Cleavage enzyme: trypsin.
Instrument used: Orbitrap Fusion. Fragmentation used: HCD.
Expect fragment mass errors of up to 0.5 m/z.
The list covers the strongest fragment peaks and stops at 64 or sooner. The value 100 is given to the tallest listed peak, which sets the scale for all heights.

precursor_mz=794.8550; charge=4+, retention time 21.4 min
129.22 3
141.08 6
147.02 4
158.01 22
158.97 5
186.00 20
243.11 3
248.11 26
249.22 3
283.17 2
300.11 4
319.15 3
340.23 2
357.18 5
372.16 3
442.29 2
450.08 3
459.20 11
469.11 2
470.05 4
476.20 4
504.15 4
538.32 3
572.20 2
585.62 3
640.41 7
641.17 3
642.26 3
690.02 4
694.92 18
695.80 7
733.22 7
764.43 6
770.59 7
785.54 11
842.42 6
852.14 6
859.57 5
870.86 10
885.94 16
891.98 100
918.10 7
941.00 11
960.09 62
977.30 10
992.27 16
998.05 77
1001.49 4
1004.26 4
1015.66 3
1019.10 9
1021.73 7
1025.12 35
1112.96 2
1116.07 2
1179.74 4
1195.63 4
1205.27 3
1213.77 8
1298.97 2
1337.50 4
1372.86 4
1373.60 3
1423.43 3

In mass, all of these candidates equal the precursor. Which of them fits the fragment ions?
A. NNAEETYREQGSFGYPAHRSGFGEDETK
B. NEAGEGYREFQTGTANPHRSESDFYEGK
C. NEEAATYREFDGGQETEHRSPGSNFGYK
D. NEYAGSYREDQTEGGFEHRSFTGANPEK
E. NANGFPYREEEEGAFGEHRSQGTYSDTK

The answer is E. Matched b and y ions stand at 9 for A, 6 for B, 4 for C, 7 for D and 23 for E.

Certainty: 0.99
Matched peaks: y1 at 147.02, a2 at 158.01, b2 at 186.00, y2 at 248.11, b3 at 300.11, b4 at 357.18, b5 at 504.15, y11^2 at 640.41, b7 at 764.43, y15^2 at 842.42, y16^2 at 870.86, y23-H2O^3 at 885.94, y23^3 at 891.98, y25^3 at 960.09, b26^3 at 977.30, y26-NH3^3 or y26-H2O^3 at 992.27, y26^3 at 998.05